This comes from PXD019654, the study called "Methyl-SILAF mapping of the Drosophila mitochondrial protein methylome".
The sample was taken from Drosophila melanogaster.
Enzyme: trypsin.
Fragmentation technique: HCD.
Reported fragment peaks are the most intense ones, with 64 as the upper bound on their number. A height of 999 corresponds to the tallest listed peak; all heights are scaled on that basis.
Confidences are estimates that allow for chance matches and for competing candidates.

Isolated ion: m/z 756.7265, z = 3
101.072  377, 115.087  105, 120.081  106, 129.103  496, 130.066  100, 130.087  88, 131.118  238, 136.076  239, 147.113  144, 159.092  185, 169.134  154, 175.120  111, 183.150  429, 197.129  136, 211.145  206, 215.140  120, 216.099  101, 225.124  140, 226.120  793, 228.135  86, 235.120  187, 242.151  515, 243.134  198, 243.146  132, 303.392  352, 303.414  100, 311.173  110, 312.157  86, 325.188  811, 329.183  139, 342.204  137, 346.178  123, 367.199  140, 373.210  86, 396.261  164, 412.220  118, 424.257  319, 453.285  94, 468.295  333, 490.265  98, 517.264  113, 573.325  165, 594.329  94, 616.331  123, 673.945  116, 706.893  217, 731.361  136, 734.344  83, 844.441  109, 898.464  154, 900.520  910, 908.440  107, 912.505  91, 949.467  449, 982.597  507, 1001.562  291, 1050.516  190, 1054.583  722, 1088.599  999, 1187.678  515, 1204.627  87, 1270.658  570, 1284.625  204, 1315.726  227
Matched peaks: 147.11 is y(1) +K | 367.20 is y(3) +GY | 594.33 is y(5) +QV | 949.47 is y(8) +PEE | 1050.52 is y(9) +T | 1284.63 is y(11) +PH | 908.44 is y(15)++ | 211.15 is b(2) +PL | 325.19 is b(3) +N | 453.29 is b(4) +K | 129.10 is y(1)-H2O | 130.09 is y(1)-NH3 | 225.12 is y(4)-NH3++ | 183.15 is a(2) | 346.18 is int(PTF) | 101.07 is Q immonium | 120.08 is F immonium | 136.08 is Y immonium | 159.09 is W immonium
Interpretation: PLNKPTFWPHTPEEQVGYK (near certain)
Modified residues: none; Formula: C107H154N26O29; Theoretical neutral mass: 2267.1375 Da; Matched intensity: 29%; Cleavages seen: 9 of 18; Protein: ATP synthase subunit d, mitochondrial (ATPsynD, Q24251); Precursor neutral mass: 2267.158 Da; Cleavage: one end was not made by the enzyme